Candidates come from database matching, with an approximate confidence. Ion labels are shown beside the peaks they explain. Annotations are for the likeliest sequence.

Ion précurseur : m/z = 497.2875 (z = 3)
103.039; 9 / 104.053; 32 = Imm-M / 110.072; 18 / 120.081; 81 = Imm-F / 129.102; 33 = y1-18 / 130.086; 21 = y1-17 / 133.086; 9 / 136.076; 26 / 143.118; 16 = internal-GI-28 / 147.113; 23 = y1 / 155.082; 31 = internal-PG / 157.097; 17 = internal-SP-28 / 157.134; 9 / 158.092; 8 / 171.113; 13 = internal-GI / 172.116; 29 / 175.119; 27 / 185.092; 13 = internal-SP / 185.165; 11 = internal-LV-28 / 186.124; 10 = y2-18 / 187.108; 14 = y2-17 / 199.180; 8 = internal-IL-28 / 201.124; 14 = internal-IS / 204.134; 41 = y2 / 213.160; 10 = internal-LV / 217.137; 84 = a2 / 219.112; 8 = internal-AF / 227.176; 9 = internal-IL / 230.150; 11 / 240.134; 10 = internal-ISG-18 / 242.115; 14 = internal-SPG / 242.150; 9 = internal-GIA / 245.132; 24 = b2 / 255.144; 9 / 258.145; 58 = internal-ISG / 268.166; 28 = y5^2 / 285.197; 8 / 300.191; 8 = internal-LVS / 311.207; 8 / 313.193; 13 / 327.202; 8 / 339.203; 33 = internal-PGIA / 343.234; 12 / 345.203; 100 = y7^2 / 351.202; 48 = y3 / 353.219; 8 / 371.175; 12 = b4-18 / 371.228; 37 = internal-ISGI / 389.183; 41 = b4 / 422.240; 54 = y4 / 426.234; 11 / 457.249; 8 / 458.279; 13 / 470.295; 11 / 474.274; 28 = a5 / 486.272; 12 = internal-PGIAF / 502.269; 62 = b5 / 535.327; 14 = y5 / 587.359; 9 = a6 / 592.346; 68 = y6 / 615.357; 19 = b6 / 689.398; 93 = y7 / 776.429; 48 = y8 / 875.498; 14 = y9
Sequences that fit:
1. MISGILVSPGIAFGK	high, 99%
Modifications: none
Chemical formula: C69H116N16O18S
Calculated mass: 1488.8374 Da
Precursor mass error: +2.2 ppm
Backbone bonds with an ion: 12 of 14
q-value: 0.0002
Neutral mass: 1488.841 Da
Residues whose order the peaks leave open: M1-I2, S3-G4

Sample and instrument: Proteins were proteolysed with trypsin. The instrument was Q Exactive.